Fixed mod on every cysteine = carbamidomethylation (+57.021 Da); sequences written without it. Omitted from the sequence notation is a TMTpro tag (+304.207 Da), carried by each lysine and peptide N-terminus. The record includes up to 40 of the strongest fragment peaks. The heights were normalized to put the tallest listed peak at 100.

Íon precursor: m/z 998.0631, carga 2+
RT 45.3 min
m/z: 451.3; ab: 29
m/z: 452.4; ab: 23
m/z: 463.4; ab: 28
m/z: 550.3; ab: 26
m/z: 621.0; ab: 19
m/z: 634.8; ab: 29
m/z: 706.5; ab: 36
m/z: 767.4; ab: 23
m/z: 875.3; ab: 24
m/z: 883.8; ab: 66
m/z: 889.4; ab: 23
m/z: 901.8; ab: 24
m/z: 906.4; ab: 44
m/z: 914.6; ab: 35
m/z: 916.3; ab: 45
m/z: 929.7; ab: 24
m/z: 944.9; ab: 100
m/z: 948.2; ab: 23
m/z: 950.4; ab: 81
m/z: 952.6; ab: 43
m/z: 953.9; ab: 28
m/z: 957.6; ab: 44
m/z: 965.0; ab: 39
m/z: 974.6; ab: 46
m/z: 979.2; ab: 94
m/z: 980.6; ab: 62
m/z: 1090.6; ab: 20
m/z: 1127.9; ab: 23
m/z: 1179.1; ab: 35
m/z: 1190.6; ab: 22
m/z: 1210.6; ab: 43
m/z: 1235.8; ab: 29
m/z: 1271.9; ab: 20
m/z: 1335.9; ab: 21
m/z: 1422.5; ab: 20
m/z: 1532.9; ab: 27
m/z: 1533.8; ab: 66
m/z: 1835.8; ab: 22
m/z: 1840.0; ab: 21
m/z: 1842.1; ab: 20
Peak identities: 451.3 y1 +K | 550.3 y2 +V | 706.5 y4 +GV | 906.4 y6 +TV | 1532.9 y12 | 767.4 y12++ | 463.4 b2 +SA | 1190.6 b9 | 1090.6 y8-NH3
Sequences that fit:
1. SAPPCANSTVGVVK - very high, 99%
PTMs: only the fixed ones; Chemical formula: C74[13C]14H149N19[15N]4O26S; Mass error: +0.0 ppm; Bond coverage: 6 of 13; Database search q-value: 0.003; Taxon: Homo sapiens; Precursor neutral mass: 1994.112 Da

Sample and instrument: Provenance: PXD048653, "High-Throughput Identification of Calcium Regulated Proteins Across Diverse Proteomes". Sample source (organism): Homo sapiens. Recorded for this sample: strain: HEK293T; material: cell lysate, soluble fraction after heating; treatment: thermal gradient 42-62 °C (PISA); fraction: 3. Digestion of the proteins employed trypsin. The spectra come from Orbitrap Eclipse, and fragmentation was by CID. Fragment masses are of low resolution, good to about 0.5 m/z.